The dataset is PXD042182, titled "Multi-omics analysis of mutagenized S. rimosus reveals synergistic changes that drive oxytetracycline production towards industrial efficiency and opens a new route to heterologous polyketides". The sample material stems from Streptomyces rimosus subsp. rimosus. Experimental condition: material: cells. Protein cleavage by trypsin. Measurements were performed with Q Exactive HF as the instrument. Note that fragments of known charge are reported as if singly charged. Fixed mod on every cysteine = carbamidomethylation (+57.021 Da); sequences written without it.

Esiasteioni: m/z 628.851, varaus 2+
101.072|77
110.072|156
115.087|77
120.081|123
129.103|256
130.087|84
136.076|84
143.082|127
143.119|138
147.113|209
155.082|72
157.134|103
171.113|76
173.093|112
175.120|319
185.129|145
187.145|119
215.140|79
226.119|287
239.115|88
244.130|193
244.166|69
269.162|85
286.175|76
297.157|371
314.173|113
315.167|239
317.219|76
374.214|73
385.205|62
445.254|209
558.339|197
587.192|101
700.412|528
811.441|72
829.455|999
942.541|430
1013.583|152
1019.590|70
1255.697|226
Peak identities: 101.072 = immonium Q | 115.087 = a2 | 143.082 = b2 | 155.082 = internal AT-H2O | 157.134 = internal AI-CO | 173.093 = internal AT | 175.120 = y1 | 185.129 = internal AI | 226.119 = b3-H2O | 244.130 = b3 | 286.175 = internal TAI | 297.157 = b4-H2O | 314.173 = internal AIE | 315.167 = b4 | 374.214 = y3 | 445.254 = y4 | 558.339 = y5 | 700.412 = y7 | 811.441 = y8-H2O | 829.455 = y8 | 942.541 = y9 | 1013.583 = y10
Top hit: AATAIEAALAQAR
Probability correct: 0.99
PTMs: none | Formula: C53H93N17O18 | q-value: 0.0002